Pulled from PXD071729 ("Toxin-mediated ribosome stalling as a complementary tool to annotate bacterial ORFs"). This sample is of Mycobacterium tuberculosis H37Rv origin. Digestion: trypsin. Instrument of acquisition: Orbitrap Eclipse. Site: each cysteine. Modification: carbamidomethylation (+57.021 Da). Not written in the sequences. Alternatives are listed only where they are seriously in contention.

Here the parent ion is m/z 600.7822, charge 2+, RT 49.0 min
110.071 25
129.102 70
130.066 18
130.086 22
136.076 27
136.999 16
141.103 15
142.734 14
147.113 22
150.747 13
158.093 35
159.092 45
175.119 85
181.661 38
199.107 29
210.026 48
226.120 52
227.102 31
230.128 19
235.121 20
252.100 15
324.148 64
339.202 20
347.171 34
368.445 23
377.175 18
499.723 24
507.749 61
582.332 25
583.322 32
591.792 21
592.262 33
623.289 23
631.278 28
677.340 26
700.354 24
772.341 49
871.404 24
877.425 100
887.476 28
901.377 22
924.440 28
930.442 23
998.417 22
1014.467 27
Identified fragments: 175.119 [y1]; 677.340 [y6]; 877.425 [y8]; 1014.467 [y9]; 507.749 [y9^2]; 324.148 [b2]; 158.093 [y1-17]; 377.175 [b3-18]; 592.262 [parent-17^2]; 110.071 [immonium H]; 159.092 [immonium W]
Likeliest peptide: WHAESSWAAR
Certainty: fairly high
Theoretical neutral mass: 1199.5472 Da
Mass error: +2.2 ppm
Matched intensity: 36%
Backbone bonds with an ion: 4 of 9
From protein: Probable fatty acid synthase Fas (Fatty acid synthetase) (fas, P95029)
Residues: 2300-2309
Species: Mycobacterium tuberculosis
Neutral mass: 1199.550 Da
Residues whose order the peaks leave open: A3-E4, S5-A9